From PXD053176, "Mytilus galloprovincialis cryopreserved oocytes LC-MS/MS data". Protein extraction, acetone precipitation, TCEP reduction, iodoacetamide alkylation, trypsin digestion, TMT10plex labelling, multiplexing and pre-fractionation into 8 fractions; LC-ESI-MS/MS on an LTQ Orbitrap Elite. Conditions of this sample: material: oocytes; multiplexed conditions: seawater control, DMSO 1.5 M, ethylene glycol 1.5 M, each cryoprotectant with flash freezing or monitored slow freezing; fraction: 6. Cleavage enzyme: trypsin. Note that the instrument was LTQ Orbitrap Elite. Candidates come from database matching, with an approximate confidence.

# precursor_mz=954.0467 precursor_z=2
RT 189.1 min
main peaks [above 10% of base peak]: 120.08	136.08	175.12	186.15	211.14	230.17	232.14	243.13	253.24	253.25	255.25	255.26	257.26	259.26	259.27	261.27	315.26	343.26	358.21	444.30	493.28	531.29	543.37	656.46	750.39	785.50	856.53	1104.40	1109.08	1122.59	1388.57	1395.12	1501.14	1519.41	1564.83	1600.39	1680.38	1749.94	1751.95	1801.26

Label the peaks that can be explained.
{"230.17": "tag ion", "315.26": "a1", "444.30": "b2", "543.37": "b3", "1122.59": "y10", "856.53": "b6", "232.14": "y2", "358.21": "int PIF", "343.26": "b1", "175.12": "y1", "136.08": "Imm-Y", "785.50": "b5", "656.46": "b4", "531.29": "y5", "120.08": "Imm-F", "1564.83": "y14"}

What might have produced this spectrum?
(+229.16)-ITVLEAPIFYIGEGR
Chance of being right: 99%
Not ruled out: none